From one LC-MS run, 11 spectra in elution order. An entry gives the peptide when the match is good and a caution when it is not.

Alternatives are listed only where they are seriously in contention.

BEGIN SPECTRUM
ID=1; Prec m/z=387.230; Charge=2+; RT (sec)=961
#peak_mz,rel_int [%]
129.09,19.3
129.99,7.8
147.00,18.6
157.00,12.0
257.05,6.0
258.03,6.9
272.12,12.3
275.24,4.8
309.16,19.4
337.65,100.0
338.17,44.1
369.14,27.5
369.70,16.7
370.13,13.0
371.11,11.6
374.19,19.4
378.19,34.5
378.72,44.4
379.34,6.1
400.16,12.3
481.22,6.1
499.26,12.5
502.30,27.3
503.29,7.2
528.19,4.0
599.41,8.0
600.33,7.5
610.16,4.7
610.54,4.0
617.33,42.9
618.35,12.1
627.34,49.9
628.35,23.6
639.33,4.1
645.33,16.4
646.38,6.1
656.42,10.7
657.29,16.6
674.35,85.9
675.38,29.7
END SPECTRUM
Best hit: VGDKVQK
Probability correct: 95%
Order taken from the database: none
Peak identities: 337.65 (y6^2) | 674.35 (y6) | 627.34 (b6) | 617.33 (y5) | 378.19 (p-18^2) | 675.38 (y6 13C) | 502.30 (y4) | 628.35 (b6 13C) | 309.16 (y5^2) | 374.19 (y3) | 129.09 (a2 or y1-18) | 147.00 (y1) | 657.29 (y6-17) | 499.26 (b5) | 400.16 (b4) | 272.12 (b3) | 618.35 (y5 13C) | 157.00 (b2) | 599.41 (y5-18 or a6) | 503.29 (y4 13C) | 258.03 (y2-17) | 481.22 (b5-18) | 257.05 (y2-18) | 275.24 (y2) | 610.16 (b6-17)

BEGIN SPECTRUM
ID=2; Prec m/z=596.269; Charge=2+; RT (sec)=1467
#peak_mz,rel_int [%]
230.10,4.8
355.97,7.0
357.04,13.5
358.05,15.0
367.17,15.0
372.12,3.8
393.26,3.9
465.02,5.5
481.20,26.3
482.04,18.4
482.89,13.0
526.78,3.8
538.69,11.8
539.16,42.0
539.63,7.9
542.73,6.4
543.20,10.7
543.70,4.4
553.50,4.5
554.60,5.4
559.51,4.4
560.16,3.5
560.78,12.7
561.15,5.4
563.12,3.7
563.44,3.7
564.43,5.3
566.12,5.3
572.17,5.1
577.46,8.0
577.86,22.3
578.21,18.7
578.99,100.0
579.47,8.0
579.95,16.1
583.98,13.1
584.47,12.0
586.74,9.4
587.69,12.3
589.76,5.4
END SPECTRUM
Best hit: no confident match

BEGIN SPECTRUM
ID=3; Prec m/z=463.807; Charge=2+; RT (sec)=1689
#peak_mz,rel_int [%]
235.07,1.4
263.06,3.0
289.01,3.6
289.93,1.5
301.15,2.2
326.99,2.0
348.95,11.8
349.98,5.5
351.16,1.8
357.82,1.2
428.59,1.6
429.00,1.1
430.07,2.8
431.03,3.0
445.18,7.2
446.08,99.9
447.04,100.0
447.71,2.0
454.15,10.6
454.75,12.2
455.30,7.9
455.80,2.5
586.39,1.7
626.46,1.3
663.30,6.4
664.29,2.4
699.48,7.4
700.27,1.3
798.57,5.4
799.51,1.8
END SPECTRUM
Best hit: KVIITAPGK
Probability correct: 45%
Other contenders: KVLITAPGK (prob. 45%); something unlisted (prob. 10%)
Mass alone cannot separate the I and L versions.
Peak identities (first sequence): 454.75 (p-18^2) | 699.48 (y7) | 798.57 (y8) | 301.15 (y3) | 799.51 (y8 13C) | 626.46 (b6)

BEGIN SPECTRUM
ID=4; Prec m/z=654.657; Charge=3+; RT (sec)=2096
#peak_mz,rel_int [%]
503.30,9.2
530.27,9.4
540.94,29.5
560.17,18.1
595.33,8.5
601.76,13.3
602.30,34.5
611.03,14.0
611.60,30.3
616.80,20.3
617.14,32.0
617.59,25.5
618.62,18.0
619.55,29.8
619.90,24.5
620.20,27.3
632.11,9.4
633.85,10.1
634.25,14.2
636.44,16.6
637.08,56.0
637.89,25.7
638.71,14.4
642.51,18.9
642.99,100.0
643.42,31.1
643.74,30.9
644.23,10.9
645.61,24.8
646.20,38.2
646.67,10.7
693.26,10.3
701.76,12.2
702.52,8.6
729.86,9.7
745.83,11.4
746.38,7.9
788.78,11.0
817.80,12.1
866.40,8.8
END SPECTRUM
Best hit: unassigned

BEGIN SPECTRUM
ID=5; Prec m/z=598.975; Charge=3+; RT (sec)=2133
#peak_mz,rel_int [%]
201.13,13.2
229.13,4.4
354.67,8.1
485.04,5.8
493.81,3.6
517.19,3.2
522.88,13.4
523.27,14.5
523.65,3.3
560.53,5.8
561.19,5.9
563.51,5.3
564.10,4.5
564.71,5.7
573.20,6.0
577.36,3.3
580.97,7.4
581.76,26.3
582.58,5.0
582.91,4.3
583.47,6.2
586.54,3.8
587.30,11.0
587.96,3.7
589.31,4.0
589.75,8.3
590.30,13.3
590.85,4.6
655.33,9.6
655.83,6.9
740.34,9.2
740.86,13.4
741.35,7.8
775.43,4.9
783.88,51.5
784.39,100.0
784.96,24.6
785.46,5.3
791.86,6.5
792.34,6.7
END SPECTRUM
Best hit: LLSSTNQPSFMKQADK
Probability correct: 65%
Other contenders: something unlisted (prob. 35%)
Peak identities: 784.39 (y14^2) | 581.76 (y10-17^2 or y10-18^2) | 590.30 (y10^2) | 201.13 (b4^2) | 589.31 (y5)

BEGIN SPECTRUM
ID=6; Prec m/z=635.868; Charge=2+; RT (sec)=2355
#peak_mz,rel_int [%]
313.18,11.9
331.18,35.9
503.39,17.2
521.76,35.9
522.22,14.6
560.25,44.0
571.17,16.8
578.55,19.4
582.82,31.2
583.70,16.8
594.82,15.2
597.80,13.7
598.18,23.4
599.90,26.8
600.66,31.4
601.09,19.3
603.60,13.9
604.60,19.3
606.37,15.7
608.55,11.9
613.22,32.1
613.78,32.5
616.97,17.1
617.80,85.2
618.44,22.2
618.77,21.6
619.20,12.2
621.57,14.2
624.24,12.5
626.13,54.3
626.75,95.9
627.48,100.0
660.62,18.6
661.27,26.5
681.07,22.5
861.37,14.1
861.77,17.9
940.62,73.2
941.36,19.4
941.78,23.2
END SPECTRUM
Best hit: no confident match

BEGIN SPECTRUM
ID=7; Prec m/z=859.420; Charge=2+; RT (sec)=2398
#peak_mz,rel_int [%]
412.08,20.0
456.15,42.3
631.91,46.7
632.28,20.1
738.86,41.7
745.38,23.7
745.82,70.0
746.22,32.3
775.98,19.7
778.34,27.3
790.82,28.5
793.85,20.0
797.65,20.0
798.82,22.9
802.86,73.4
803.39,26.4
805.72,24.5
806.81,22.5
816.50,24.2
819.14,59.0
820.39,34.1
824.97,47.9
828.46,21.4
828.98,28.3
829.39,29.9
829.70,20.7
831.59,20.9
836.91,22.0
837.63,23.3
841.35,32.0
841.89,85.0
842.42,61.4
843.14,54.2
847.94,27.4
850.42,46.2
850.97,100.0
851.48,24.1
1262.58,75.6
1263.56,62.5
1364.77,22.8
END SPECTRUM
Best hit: LQLTPATSSPPC(cam)SAC(cam)K
Probability correct: 40%
Other contenders: something unlisted (prob. 60%)
Peak identities: 1262.58 (y12) | 802.86 (y15^2) | 1263.56 (y12 13C) | 819.14 (y7) | 631.91 (y12^2) | 850.42 (p-18^2) | 456.15 (b4) | 738.86 (y14^2) | 793.85 (y15-18^2)

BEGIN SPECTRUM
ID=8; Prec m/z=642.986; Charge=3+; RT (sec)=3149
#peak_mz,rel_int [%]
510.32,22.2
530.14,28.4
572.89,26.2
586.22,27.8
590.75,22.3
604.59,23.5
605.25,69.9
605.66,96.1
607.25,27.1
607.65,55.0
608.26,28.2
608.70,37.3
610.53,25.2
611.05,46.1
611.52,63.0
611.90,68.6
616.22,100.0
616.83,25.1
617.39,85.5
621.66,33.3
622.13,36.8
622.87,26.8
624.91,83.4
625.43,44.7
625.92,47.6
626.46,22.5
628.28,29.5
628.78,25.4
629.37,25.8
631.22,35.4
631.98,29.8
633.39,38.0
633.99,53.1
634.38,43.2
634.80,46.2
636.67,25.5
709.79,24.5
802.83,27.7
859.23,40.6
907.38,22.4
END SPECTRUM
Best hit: IPIGEPHFSQLESMEGR
Probability correct: 35%
Other contenders: something unlisted (prob. 65%)
Peak identities: 859.23 (y15^2) | 802.83 (y14^2) | 607.25 (b6) | 610.53 (b11^2) | 907.38 (y16^2) | 510.32 (b5)

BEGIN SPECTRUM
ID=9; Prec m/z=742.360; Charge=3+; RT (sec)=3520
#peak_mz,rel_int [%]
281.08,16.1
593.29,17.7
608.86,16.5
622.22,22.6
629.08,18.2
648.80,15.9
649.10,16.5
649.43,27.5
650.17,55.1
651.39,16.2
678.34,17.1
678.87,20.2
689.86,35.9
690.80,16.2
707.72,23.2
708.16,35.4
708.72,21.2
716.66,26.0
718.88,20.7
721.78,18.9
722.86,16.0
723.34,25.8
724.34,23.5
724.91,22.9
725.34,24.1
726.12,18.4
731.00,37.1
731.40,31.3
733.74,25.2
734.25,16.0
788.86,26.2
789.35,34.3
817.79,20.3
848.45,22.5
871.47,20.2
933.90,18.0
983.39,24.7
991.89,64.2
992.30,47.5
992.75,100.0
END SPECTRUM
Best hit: AKDC(cam)PMPEPSELFTNVYVK
Probability correct: 80%
Other contenders: something unlisted (prob. 20%)
Peak identities: 723.34 (y6) | 983.39 (y8) | 622.22 (y5) | 718.88 (y18^3) | 678.34 (b12^2) | 649.10 (y11^2)

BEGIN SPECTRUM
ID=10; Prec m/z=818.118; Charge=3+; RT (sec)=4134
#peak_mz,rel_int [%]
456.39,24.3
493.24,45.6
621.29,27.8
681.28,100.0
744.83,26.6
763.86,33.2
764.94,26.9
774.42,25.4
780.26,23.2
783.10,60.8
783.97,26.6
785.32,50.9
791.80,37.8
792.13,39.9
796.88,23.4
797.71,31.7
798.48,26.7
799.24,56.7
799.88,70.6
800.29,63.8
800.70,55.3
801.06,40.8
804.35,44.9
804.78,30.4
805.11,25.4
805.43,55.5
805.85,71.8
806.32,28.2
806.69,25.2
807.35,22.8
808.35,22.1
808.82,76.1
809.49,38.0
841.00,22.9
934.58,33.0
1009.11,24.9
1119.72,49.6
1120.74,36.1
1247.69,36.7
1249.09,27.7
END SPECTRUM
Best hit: no peptide assigned

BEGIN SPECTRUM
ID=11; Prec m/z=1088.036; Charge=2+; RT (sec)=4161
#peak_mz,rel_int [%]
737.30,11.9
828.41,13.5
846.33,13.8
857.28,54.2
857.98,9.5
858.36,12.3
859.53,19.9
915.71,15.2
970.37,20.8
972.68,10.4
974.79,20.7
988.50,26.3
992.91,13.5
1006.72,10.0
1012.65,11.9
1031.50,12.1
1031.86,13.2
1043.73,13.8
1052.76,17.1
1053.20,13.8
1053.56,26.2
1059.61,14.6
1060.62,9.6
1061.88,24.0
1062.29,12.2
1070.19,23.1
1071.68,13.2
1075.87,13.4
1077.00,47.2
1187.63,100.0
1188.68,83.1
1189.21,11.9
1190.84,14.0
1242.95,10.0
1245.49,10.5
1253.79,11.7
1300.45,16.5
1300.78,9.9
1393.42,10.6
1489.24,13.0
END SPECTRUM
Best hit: no confident match

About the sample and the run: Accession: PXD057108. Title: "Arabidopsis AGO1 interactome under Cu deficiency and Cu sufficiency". Species sampled: Arabidopsis thaliana. Digestion: trypsin. Run on Orbitrap Fusion, fragmented with CID. The fragment scans are low resolution (about ±0.5 m/z).